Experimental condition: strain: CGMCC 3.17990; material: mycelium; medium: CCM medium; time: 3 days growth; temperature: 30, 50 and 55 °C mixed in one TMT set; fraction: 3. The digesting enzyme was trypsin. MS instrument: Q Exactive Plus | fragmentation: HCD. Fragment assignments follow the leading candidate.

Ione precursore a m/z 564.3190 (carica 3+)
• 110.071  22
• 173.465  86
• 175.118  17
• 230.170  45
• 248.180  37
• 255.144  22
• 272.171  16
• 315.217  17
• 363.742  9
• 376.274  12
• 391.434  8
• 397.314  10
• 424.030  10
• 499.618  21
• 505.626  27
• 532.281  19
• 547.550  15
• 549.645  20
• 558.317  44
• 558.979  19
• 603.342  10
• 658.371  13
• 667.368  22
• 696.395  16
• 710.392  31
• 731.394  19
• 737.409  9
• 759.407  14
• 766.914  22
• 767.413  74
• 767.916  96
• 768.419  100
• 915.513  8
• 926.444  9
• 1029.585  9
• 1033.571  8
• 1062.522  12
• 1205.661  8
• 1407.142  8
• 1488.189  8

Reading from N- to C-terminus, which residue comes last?
R = arginine.

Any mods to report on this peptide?
The answer is yes: a TMT 6/10/11-plex tag on the N-terminus and a TMT 6/10/11-plex tag on K9.

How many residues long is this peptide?
11 amino acid residues.

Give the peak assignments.
175.118,y1 +R
272.171,y2 +P
315.217,y3 2+ +K[TMT6plex]
1033.571,y7
1205.661,y9 +TA
603.342,y9 2+
667.368,y10 2+ +Q
658.371,b4
759.407,b5 +T
1062.522,b8 +SSE
710.392,b9 2+ +K[TMT6plex]
255.144,y2-NH3
915.513,y6-NH3
558.317,precursor-H2O 3+
230.170,whole tag

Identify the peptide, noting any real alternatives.
[TMT6plex]-QQTATSSEK[TMT6plex]PR [99%]

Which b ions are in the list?
b4, b5, b8 and b9.

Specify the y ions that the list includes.
y1, y2, y3, y7, y9 and y10.